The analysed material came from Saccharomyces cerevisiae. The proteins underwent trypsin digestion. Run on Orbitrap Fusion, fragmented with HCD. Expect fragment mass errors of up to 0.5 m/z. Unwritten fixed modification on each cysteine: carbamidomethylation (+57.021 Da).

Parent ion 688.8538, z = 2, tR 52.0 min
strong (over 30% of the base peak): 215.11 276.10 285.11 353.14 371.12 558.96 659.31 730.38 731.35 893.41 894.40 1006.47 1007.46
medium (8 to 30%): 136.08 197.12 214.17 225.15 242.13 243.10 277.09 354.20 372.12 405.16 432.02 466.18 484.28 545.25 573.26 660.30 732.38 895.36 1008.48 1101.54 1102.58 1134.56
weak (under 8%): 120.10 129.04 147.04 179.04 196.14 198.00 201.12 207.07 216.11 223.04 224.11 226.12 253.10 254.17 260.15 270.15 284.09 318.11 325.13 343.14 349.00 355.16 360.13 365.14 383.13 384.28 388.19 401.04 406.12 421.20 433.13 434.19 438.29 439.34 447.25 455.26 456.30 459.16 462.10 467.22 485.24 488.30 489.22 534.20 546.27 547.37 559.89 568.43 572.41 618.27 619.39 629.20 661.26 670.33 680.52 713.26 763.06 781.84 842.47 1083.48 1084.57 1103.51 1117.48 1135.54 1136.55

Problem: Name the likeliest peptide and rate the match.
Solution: {"ELQLYANLRPC": "99%"}

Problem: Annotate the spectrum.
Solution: 136.08 [Y immonium], 179.04 [y1], 215.11 [a2], 225.15 [b2-H2O], 243.10 [b2], 276.10 [y2], 343.14 [a3], 353.14 [b3-H2O], 371.12 [b3], 432.02 [y3], 433.13 [y3 isotope], 466.18 [b4-H2O], 484.28 [b4], 485.24 [b4 isotope], 545.25 [y4], 546.27 [y4 isotope], 629.20 [b5-H2O], 659.31 [y5], 660.30 [y5 isotope], 713.26 [y6-NH3], 730.38 [y6], 731.35 [y6 isotope], 893.41 [y7], 894.40 [y7 isotope], 1006.47 [y8], 1083.48 [b9-H2O], 1084.57 [b9-NH3], 1101.54 [b9], 1117.48 [y9-NH3], 1134.56 [y9], 1135.54 [y9 isotope]

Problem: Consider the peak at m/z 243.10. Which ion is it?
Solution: The m/z 243.10 peak is b2, meaning the first 2 residues (EL), charge 1+.

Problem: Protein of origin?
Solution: 3-isopropylmalate dehydrogenase (LEU2, P04173), residues 99 to 109.